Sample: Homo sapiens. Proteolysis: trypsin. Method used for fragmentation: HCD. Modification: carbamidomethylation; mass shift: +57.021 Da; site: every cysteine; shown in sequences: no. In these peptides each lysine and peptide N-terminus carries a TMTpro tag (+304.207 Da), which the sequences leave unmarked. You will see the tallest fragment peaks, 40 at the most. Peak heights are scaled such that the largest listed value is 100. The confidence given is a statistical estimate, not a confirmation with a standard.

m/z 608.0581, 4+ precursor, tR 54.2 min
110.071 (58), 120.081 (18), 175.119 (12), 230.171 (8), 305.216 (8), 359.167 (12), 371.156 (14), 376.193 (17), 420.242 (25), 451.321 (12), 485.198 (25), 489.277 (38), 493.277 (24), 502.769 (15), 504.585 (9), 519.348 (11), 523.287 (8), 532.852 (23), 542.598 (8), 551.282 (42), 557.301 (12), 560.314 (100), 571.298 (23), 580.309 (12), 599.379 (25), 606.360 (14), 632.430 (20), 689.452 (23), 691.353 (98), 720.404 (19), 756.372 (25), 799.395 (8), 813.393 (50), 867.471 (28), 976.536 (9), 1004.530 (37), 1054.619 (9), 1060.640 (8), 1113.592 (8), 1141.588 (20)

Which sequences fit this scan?
MGINFHHPGTDNIMALNSR - 0.99

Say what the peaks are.
y1+ 175.119; y3+ 376.193; y4+ 489.277; y5+ 560.314; y6+ 691.353; b2+ 493.277; b3+ 606.360; b4+ 720.404; b5+ 867.471; b6+ 1004.530; b6++ 502.769; b7+ 1141.588; b7++ 571.298; b11++ 756.372; b11+++ 504.585; b12++ 813.393; b12+++ 542.598; y3-NH3+ 359.167; a6+ 976.536; a7+ 1113.592; int. PGTD 371.156; int. PGTDN 485.198; imm. H 110.071; imm. F 120.081; tag ion 305.216

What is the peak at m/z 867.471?
m/z 867.471 is b5+: the first 5 residues (MGINF), charge 1+.

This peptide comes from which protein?
Isoform 2 of Cytoplasmic polyadenylation element-binding protein 3 (CPEB3, Q8NE35-2), residues 368 to 386.